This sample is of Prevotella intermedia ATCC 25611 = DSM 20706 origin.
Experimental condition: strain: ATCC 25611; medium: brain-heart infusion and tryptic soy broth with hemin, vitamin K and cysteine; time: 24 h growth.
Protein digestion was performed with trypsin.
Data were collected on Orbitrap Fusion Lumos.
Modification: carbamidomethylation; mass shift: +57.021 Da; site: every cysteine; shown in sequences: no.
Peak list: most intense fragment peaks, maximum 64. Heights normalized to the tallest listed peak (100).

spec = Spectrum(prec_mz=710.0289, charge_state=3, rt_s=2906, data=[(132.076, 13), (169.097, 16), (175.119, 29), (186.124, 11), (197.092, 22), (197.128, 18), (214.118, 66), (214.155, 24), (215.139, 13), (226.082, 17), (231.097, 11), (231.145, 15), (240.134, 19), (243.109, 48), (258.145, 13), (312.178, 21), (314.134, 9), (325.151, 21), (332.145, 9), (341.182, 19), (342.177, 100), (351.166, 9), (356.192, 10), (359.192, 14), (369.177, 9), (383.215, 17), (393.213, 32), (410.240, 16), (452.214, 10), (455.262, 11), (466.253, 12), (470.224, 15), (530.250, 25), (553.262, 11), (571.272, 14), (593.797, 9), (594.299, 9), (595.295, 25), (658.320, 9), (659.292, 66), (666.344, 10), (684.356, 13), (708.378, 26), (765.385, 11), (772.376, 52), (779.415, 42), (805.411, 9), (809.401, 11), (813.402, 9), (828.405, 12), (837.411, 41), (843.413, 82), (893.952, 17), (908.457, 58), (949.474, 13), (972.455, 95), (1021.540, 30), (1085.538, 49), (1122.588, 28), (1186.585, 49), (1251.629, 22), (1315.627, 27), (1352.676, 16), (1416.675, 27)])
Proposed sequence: VNQIGSLTETLEAIEM[Oxidation]AHR [very strong]
Molecular formula: C89H150N26O32S; Monoisotopic mass: 2127.0630 Da; Explained intensity: 84%; Precursor neutral mass: 2127.065 Da; Order not fixed by the main ion series: V1-N2, G5-S6
Peak identities: y1 = 175.119, a2 = 186.124, b2-NH3 = 197.092, internal-LT-H2O = 197.128, b2 = 214.118, internal-LT = 215.139, internal-TE = 231.097, internal-IGS-H2O = 240.134, internal-NQ = 243.109, internal-IGS = 258.145, y2 = 312.178, internal-TET-H2O = 314.134, b3-NH3 = 325.151, internal-TET = 332.145, b3 = 342.177, internal-NQI = 356.192, internal-GSLT = 359.192, y3 = 383.215, b4 = 455.262, y4-CH4SO = 466.253, y4 = 530.250, y10++ = 593.797, y10++ M+1 = 594.299, y5-CH4SO = 595.295, y11++ = 658.320, y5 = 659.292, y6-CH4SO = 708.378, y13++ = 765.385, y6 = 772.376, y7-CH4SO = 779.415, y15-CH4SO++ = 805.411, y15-H2O++ = 828.405, y15++ = 837.411, y7 = 843.413, y16++ = 893.952, y8-CH4SO = 908.457, y17-NH3++ = 949.474, y8 = 972.455, y9-CH4SO = 1021.540, y9 = 1085.538, y10-CH4SO = 1122.588, y10 = 1186.585, y11-CH4SO = 1251.629, y11 = 1315.627, y12-CH4SO = 1352.676, y12 = 1416.675